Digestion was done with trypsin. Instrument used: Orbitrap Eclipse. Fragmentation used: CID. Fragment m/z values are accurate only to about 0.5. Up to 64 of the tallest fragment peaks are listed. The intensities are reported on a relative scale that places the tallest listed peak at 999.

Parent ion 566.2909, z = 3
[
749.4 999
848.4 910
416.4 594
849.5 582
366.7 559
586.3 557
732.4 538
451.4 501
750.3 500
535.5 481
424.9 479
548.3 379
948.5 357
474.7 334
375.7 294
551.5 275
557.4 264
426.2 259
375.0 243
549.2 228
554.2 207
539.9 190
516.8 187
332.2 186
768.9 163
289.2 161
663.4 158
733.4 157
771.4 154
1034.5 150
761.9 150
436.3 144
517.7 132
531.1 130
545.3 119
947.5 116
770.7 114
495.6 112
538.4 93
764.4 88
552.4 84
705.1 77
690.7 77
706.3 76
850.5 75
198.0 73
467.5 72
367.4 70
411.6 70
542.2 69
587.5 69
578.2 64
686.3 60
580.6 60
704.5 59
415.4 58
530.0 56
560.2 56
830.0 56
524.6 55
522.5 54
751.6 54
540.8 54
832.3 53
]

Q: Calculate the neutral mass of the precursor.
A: 1695.851 Da. Working: subtract the proton mass 1.00728 from the m/z, then multiply by 3.

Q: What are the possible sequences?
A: (tmtpro)-MVQSVVYC(cam)HGGR - 99%

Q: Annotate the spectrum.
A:
749.4  y6
848.4  y7
586.3  y5
732.4  b4-H2O
750.3  y6 13C
535.5  b2
424.9  y7++
948.5  b6
474.7  b6++ or y8++
426.2  y4
289.2  y3
663.4  b3
1034.5  y9
761.9  b11++
436.3  b1
947.5  y8
705.1  b9++

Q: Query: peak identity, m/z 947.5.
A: That's y8 at m/z 947.5, in other words the last 8 residues (VVYCHGGR), charge 1+.

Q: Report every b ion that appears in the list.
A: b1, b2, b3, b6, b9 and b11.